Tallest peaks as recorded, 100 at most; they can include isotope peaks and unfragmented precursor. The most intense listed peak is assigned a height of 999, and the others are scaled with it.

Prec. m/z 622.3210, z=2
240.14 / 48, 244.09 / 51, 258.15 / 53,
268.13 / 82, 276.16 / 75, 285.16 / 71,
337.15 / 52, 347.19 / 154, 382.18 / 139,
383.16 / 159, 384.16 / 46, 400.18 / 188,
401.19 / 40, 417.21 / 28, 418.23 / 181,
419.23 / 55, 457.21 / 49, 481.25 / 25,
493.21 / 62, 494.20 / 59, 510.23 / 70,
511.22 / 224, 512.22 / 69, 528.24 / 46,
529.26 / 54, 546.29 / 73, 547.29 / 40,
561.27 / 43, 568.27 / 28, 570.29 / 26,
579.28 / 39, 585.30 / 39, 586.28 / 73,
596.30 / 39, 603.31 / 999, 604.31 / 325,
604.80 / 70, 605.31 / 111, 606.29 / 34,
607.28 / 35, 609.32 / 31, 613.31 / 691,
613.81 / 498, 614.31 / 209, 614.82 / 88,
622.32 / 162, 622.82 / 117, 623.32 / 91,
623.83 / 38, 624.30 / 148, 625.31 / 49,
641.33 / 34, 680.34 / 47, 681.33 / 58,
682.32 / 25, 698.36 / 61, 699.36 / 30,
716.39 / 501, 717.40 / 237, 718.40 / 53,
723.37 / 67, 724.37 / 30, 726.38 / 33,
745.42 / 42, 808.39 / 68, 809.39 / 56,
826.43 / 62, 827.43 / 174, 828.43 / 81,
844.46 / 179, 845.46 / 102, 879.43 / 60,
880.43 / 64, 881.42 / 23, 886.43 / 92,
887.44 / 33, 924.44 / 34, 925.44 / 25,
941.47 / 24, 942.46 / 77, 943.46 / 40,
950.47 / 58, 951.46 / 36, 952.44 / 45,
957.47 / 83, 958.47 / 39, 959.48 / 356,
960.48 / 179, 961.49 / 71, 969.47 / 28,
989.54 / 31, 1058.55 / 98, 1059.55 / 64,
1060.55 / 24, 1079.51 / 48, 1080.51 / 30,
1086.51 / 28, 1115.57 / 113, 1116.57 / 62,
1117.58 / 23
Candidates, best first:
* QGVDQLGQAAEK (0.99)
Explained intensity: 82%
Backbone bonds with an ion: 10 of 11
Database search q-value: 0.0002
Measured neutral mass: 1242.627 Da
Order not shown by the fragments: E11-K12
Fragment annotation:
244.09 → int(DQ)
258.15 → y2-H2O+
268.13 → b3-NH3+
276.16 → y2+
285.16 → b3+
347.19 → y3+
382.18 → b4-H2O+
383.16 → b4-NH3+
384.16 → b4-NH3+ iso1
400.18 → b4+
401.19 → b4+ iso1
418.23 → y4+
419.23 → y4+ iso1
510.23 → b5-H2O+
511.22 → b5-NH3+
512.22 → b5-NH3+ iso1
528.24 → b5+
529.26 → y5-NH3+
546.29 → y5+
547.29 → y5+ iso1
585.30 → y6-H2O+
586.28 → y6-NH3+
603.31 → y6+
604.31 → y6+ iso1
613.31 → precursor-H2O++
613.81 → precursor-H2O++ iso1
614.31 → precursor-H2O++ iso2
614.82 → precursor-H2O++ iso3
622.32 → precursor++
622.82 → precursor++ iso1
624.30 → b6-NH3+
625.31 → b6-NH3+ iso1
641.33 → b6+
680.34 → b7-H2O+
681.33 → b7-NH3+
682.32 → b7-NH3+ iso1
716.39 → y7+
717.40 → y7+ iso1
718.40 → y7+ iso2
808.39 → b8-H2O+
827.43 → y8-NH3+
828.43 → y8-NH3+ iso1
844.46 → y8+
845.46 → y8+ iso1
879.43 → b9-H2O+
880.43 → b9-NH3+
941.47 → y9-H2O+
942.46 → y9-NH3+
943.46 → y9-NH3+ iso1
950.47 → b10-H2O+
959.48 → y9+
960.48 → y9+ iso1
961.49 → y9+ iso2
1058.55 → y10+
1059.55 → y10+ iso1
1060.55 → y10+ iso2
1079.51 → b11-H2O+
1080.51 → b11-H2O+ iso1
1115.57 → y11+
1116.57 → y11+ iso1
1117.58 → y11+ iso2
Probably co-isolated: ASEAYNYVAEK (2+, m/z 622.80): y5+ 609.32, y6+ 723.37, y7+ 886.43, y8+ 957.47, y9+ 1086.51

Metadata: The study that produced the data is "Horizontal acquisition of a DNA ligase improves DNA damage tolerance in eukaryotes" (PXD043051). The sample derives from Adineta vaga. Digestion enzyme: trypsin. Which instrument? timsTOF Pro.